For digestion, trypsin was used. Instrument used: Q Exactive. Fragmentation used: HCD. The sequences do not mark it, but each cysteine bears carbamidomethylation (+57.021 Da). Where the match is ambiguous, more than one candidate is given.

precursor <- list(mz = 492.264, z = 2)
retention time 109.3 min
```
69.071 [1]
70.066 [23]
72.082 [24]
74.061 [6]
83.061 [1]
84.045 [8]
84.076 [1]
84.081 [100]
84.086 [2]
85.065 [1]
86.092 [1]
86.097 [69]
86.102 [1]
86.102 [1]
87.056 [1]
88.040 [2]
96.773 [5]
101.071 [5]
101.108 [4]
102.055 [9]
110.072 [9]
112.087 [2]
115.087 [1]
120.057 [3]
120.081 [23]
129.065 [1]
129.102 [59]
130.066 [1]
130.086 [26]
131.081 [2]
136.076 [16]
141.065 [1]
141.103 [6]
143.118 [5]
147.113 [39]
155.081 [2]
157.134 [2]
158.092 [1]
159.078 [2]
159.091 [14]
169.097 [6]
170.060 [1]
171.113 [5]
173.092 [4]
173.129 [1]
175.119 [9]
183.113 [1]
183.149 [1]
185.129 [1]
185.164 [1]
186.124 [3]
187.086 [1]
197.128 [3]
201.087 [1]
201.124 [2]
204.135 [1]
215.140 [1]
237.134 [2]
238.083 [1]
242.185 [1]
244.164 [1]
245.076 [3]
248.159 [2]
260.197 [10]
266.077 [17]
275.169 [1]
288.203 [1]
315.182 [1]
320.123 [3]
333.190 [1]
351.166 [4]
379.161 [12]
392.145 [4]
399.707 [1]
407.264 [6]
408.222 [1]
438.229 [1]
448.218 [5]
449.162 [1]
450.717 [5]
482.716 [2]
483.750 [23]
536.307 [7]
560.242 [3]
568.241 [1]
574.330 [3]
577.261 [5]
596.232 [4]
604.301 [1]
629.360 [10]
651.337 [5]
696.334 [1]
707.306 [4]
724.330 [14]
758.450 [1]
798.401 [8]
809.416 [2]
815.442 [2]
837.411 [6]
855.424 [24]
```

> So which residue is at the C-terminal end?
Lysine (K).

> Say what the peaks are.
84.045 (imm E-18), 84.081 (imm K-17), 86.097 (imm L/I), 88.040 (imm D), 101.108 (a1), 102.055 (imm E), 120.081 (imm F), 129.102 (y1-18), 130.086 (y1-17), 147.113 (y1), 169.097 (b2-17), 186.124 (b2), 242.185 (y2-18), 260.197 (y2), 315.182 (b3-18), 320.123 (internal-GFD), 333.190 (b3), 392.145 (internal-FDE), 399.707 (y6(2+)), 407.264 (y3), 448.218 (b4), 483.750 (parent-17(2+)), 536.307 (y4), 577.261 (b5), 651.337 (y5), 696.334 (a6), 707.306 (b6-17), 724.330 (b6), 798.401 (y6), 809.416 (a7), 837.411 (b7), 855.424 (y7)

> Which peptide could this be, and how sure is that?
* KGFDEFIK (prob. 0.99)